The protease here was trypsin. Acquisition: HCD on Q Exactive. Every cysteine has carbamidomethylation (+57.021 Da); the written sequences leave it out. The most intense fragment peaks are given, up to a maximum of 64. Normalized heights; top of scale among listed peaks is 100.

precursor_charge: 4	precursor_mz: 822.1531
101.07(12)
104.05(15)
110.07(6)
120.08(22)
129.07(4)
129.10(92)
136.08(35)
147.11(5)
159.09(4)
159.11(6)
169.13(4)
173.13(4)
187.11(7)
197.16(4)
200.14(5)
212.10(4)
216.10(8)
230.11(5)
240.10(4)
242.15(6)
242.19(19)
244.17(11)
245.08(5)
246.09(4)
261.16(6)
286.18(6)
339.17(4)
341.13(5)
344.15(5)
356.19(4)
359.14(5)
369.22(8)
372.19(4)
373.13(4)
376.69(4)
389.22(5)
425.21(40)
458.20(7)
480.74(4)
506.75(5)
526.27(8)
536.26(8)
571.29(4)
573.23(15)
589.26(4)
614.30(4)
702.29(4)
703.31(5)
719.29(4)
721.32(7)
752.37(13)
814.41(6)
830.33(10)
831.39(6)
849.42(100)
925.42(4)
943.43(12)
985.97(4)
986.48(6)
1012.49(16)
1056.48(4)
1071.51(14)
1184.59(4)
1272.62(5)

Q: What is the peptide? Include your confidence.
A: LKPCTVDEQLMNTQNIQFLYPPEHQNK, firm

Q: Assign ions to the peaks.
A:
m/z 101.07: immonium Q
m/z 104.05: immonium M
m/z 110.07: immonium H
m/z 120.08: immonium F
m/z 129.10: y(1)-H2O+
m/z 136.08: immonium Y
m/z 147.11: y(1)+
m/z 212.10: int(TQ-H2O)
m/z 216.10: int(NT)
m/z 230.11: int(TQ)
m/z 242.15: int(QL)
m/z 242.19: b(2)+
m/z 245.08: int(DE)
m/z 246.09: int(MN)
m/z 261.16: y(2)+
m/z 341.13: int(PCT-H2O)
m/z 344.15: int(NTQ)
m/z 356.19: int(QNI)
m/z 359.14: int(PCT)
m/z 372.19: y(3)-NH3+
m/z 373.13: int(DEQ)
m/z 376.69: y(6)++
m/z 389.22: y(3)+
m/z 425.21: y(7)++
m/z 458.20: int(PCTV)
m/z 506.75: y(8)++
m/z 526.27: y(4)+
m/z 536.26: b(9)++
m/z 573.23: int(PCTVD)
m/z 703.31: int(PPEHQN)
m/z 752.37: y(6)+
m/z 814.41: b(7)+
m/z 849.42: y(7)+
m/z 1012.49: y(8)+
m/z 1071.51: b(9)+
m/z 1184.59: b(10)+
m/z 1272.62: y(10)+

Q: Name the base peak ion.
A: The signal at m/z 849.42 is annotated y(7)+: the last 7 residues (PPEHQNK), charge 1+.

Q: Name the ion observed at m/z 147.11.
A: m/z 147.11, ion y(1)+, the last residue (K), charge 1+.